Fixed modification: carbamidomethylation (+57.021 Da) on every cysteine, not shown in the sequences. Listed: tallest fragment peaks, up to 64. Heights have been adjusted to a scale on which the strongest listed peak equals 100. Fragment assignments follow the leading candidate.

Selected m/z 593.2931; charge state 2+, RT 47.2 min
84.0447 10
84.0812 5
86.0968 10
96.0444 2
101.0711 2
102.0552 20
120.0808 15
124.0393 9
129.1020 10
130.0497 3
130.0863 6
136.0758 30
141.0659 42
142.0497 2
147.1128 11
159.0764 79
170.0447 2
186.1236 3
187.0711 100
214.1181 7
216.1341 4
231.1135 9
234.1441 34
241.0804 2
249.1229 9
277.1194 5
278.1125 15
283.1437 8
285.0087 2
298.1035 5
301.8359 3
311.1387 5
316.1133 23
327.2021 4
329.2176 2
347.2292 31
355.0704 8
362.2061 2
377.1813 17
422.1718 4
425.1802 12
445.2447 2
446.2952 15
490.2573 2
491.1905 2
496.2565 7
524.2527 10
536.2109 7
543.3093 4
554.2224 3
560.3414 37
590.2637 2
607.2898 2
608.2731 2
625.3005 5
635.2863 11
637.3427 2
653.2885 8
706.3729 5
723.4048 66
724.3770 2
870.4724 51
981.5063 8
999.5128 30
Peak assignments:
| m/z | ion |
|---|---|
| 84.0447 | Imm-E-18 |
| 84.0812 | Imm-K-17 |
| 86.0968 | Imm-L/I |
| 102.0552 | Imm-E |
| 120.0808 | Imm-F |
| 129.1020 | y1-18 |
| 130.0863 | y1-17 |
| 136.0758 | Imm-Y |
| 147.1128 | y1 |
| 159.0764 | a2 |
| 186.1236 | int NV-28 |
| 187.0711 | b2 |
| 214.1181 | int NV |
| 216.1341 | y2-18 |
| 234.1441 | y2 |
| 249.1229 | int EF-28 |
| 277.1194 | int EF |
| 278.1125 | int YN |
| 283.1437 | int FY-28 |
| 298.1035 | b3-18 |
| 311.1387 | int FY |
| 316.1133 | b3 |
| 327.2021 | int NVL |
| 329.2176 | y3-18 |
| 347.2292 | y3 |
| 362.2061 | y6(2+) |
| 377.1813 | int YNV |
| 425.1802 | int FYN |
| 446.2952 | y4 |
| 524.2527 | int FYNV |
| 543.3093 | y5-17 |
| 554.2224 | int EFYN |
| 560.3414 | y5 |
| 706.3729 | y6-17 |
| 723.4048 | y6 |
| 870.4724 | y7 |
| 981.5063 | y8-18 |
| 999.5128 | y8 |
First choice: GEEFYNVLSK
Match confidence: 99%
Close rivals: n/a
Calculated mass: 1184.5714 Da
Precursor error: +0.2 ppm
Explained intensity: 83%
Bond coverage: 8 of 9
Precursor neutral mass: 1184.572 Da
Order taken from the database: G1-E2

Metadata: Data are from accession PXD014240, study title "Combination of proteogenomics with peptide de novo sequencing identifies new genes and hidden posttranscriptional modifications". Sampled organism(s): Sordaria macrospora. The sample: strain: R19027 (wild type); genotype: wild type; genome: PRJNA391581; material: mycelium; time: 7 days; medium: BMM liquid medium; method: trypsin digestion, pH 8. The proteins underwent trypsin digestion.